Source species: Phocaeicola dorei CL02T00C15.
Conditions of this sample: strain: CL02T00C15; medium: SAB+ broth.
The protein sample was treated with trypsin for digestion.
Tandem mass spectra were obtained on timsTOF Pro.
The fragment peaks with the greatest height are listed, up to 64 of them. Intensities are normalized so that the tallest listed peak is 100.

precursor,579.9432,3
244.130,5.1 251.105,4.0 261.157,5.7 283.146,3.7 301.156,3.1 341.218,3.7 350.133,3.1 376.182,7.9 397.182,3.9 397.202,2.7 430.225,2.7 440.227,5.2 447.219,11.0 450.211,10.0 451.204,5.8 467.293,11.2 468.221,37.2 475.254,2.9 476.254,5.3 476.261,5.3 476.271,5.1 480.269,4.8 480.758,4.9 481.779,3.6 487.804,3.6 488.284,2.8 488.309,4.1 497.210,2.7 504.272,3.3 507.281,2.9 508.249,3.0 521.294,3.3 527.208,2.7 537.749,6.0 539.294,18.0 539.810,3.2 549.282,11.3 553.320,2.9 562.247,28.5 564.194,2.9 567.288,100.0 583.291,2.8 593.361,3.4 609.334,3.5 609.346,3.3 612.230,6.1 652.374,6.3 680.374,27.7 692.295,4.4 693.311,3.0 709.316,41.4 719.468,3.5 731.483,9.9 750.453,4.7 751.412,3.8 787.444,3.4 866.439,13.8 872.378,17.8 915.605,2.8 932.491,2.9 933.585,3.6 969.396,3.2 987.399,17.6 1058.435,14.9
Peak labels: y2-NH3 (244.13) | y2 (261.16) | int ADY (350.13) | y3 (376.18) | b4 (397.18) | a5 (440.23) | y4 (447.22) | b5-H2O (450.21) | b5 (468.22) | a6 (539.29) | b6-H2O (549.28) | y5 (562.25) | b6 (567.29) | a7 (652.37) | b7 (680.37) | y6-NH3 (692.30) | y6 (709.32) | b8 (751.41) | b9 (866.44) | y7 (872.38) | y8-H2O (969.40) | y8 (987.40) | y9 (1058.44)
Peptide: HASTAVIADYFDADNK
Confidence: very high
Modified residues: none
Mass error: +4.1 ppm
Backbone bonds with an ion: 11 of 15
Protein: Phosphoglycerate kinase (pgk, A0A5C6LCX4)
Species: Phocaeicola dorei